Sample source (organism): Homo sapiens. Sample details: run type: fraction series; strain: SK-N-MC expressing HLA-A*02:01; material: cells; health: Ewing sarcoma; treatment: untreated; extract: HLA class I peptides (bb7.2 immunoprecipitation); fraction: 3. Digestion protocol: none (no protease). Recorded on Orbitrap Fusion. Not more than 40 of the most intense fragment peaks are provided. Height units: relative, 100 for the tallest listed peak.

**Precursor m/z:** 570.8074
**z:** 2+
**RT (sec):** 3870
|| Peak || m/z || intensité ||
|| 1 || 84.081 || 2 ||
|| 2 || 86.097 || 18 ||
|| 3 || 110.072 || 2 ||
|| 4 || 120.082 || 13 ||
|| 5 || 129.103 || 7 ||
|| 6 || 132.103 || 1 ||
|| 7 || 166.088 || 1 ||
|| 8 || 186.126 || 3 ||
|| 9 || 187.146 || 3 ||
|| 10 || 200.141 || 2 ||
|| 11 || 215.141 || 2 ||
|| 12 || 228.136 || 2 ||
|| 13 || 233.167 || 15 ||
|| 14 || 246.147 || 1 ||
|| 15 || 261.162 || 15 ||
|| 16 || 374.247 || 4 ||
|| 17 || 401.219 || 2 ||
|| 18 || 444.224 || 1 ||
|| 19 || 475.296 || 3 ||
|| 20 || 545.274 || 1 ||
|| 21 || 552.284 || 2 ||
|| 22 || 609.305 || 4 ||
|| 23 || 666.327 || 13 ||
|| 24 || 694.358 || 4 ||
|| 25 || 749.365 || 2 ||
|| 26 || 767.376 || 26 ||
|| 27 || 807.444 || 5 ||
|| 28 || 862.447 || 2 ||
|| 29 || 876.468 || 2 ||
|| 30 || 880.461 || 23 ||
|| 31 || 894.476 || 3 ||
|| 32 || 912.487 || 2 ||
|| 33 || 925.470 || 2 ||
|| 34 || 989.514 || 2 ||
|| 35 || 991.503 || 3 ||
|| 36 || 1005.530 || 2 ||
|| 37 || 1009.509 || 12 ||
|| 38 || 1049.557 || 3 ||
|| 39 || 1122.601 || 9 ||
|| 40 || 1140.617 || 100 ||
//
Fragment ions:
imm K-NH3: 84.081
imm L/I: 86.097
imm F: 120.082
y1: 166.088
int. GK: 186.126
int. IT-CO: 187.146
int. IT: 215.141
a2: 233.167
b2: 261.162
b3: 374.247
b4: 475.296
y6: 552.284
y7: 609.305
y8: 666.327
y9-H2O: 749.365
y9: 767.376
y10-H2O: 862.447
y10: 880.461
precursor: 1140.617
Interpretation: FLITGGGKGSGF
Estimated probability: 99%
Runners-up: none close
Elemental formula: C53H81N13O15; Theoretical neutral mass: 1139.5975 Da; Precursor error: +2.4 ppm; Matched intensity: 78%; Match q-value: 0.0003; Protein match: Signal-induced proliferation-associated 1-like protein 1 (SIPA1L1, O43166); Residues: 246-257; Measured neutral mass: 1139.600 Da; Order not shown by the fragments: F1-L2, G7-G11